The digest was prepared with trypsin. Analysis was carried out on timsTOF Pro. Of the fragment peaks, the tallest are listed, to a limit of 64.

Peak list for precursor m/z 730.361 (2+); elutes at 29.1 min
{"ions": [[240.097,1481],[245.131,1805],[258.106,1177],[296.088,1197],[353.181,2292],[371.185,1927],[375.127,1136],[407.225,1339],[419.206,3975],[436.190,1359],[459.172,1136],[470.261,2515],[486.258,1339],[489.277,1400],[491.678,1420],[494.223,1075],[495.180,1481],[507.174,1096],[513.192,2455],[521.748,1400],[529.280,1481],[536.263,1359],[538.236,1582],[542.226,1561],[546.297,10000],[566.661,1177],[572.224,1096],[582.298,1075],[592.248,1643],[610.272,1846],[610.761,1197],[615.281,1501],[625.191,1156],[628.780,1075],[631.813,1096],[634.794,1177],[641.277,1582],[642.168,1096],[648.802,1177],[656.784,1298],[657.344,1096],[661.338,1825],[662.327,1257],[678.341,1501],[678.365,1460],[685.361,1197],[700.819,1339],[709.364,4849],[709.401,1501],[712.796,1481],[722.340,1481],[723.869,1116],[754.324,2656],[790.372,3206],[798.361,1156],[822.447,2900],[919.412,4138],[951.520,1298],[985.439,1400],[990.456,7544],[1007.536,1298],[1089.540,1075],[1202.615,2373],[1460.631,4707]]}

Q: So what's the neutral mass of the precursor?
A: Neutral mass: 1458.707 Da; formula: (m/z − 1.00728) × 2.

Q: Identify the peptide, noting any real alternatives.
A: EQLVAEEELPM(ox)R (secure, 99%)

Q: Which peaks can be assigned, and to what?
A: y3 at 419.206; y5 at 661.338; y6 at 790.372; y7 at 919.412; y8 at 990.456; y9 at 1089.540; y10 at 1202.615; b2 at 258.106; b3 at 371.185; b4 at 470.261; y9-H2O++ at 536.263; b2-H2O at 240.097; b3-H2O at 353.181; int. AEEE at 459.172

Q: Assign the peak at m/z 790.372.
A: Peak m/z 790.372 -> y6: the last 6 residues (EELPMR), charge 1+.